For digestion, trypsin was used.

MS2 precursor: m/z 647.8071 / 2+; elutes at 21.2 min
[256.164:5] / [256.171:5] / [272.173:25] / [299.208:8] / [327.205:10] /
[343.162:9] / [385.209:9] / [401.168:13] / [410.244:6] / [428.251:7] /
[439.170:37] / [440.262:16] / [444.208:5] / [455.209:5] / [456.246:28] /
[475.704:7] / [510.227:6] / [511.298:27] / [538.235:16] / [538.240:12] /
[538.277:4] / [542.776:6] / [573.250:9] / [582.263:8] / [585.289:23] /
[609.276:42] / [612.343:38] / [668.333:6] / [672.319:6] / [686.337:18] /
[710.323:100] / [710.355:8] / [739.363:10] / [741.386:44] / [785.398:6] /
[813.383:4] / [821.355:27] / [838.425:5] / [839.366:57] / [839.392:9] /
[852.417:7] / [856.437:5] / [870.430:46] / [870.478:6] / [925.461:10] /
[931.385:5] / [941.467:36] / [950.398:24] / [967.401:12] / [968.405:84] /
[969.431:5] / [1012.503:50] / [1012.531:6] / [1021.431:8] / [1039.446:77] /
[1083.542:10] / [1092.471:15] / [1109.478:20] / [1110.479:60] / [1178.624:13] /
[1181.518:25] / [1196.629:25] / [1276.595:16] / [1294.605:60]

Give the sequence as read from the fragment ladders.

For precursor m/z 647.8071 and charge 2+: neutral mass 1293.600 Da.

The y-ion series, read from the C-terminus, with a start of 19.018 (water plus a proton):
y2 272.173: +253.155 = possibly P + R (order not shown)
y3 439.170: +166.997 = S(+79.97)
y4 538.240: +99.070 = V
y5 609.276: +71.036 = A
y6 710.323: +101.047 = T
y7 839.366: +129.043 = E
y8 968.405: +129.039 = E
y9 1039.446: +71.041 = A
y10 1110.479: +71.033 = A
y11 1181.518: +71.039 = A
Whole peptide (MH+) minus the last y ion: 113.09 = L/I

Reading from the N-terminal end, the b series starts at a proton (1.007):
b? 256.164: +255.157 = possibly R + V (order not shown)
b? 327.205: +71.041 = A
b? 456.246: +129.041 = E
b? 585.289: +129.043 = E
b? 686.337: +101.048 = T
b? 856.437: +170.100 = possibly A + V, or G + L/I (order not shown)
Final b -> MH+ less water: 420.16 = a stretch of undetermined residues

From these steps alone: LAAAEETAVS[Phospho](253.155 Da). Mass does not tell L from I, so L stands for either.

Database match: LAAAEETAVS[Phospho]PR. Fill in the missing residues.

The gap of 253.155 is PR, calculated 253.154.
The peptide's calculated mass is 1293.597 Da.

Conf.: confident
Annotation: b3 256.164 | y2 272.173 | a4 299.208 | b4 327.205 | int. AAAE 343.162 | int. AAEE 401.168 | a5 428.251 | y3 439.170 | y4-H3PO4 440.262 | b5 456.246 | y8-H2O++ 475.704 | y5-H3PO4 511.298 | y4 538.240 | y11-H2O++ 582.263 | b6 585.289 | y5 609.276 | y6-H3PO4 612.343 | b7-H2O 668.333 | b7 686.337 | y6 710.323 | b8-H2O 739.363 | y7-H3PO4 741.386 | y7-H2O 821.355 | b9-H2O 838.425 | y7 839.366 | b9 856.437 | y8-H3PO4 870.430 | b10-H3PO4 925.461 | y9-H3PO4 941.467 | y8-H2O 950.398 | y8 968.405 | y10-H3PO4 1012.503 | y9-H2O 1021.431 | y9 1039.446 | y11-H3PO4 1083.542 | y10-H2O 1092.471 | y10 1110.479 | y11 1181.518 | prec 1294.605